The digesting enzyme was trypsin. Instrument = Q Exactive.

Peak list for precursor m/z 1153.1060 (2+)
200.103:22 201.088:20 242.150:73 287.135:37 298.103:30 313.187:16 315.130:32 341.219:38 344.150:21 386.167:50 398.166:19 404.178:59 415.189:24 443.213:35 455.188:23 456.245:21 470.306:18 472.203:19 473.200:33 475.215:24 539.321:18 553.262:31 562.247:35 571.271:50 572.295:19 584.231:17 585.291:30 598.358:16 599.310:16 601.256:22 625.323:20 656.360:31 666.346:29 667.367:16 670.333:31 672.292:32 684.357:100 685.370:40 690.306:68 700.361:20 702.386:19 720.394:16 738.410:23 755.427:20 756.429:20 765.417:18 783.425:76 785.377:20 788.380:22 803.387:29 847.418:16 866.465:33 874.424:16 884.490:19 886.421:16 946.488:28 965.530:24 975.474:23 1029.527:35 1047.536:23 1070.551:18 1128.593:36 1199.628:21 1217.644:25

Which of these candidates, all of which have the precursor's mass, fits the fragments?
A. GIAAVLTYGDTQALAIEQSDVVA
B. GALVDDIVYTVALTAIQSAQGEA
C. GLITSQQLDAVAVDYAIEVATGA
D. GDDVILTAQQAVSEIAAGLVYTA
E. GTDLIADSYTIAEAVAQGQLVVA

Candidate B. Matching b and y ions: 2 for A, 16 for B, 0 for C, 2 for D and 1 for E.

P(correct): 99%
Interpreted peaks: int AQ (200.103) | y2-H2O (201.088) | b3 (242.150) | int QSA (287.135) | int AIQ (313.187) | int QGE (315.130) | b4 (341.219) | int DDI (344.150) | y4-H2O (386.167) | y4 (404.178) | int QSAQ (415.189) | int LVDD (443.213) | b5 (456.245) | y5 (475.215) | b6-H2O (553.262) | y6 (562.247) | b6 (571.271) | a7 (656.360) | b7-H2O (666.346) | y7-H2O (672.292) | b7 (684.357) | b7 iso1 (685.370) | y7 (690.306) | a8 (755.427) | b8-H2O (765.417) | b8 (783.425) | y8-H2O (785.377) | y8 (803.387) | y9 (874.424) | b9 (946.488) | y10 (975.474) | b10-H2O (1029.527) | b10 (1047.536) | y11-H2O (1070.551) | b11-H2O (1128.593) | b12-H2O (1199.628) | b12 (1217.644)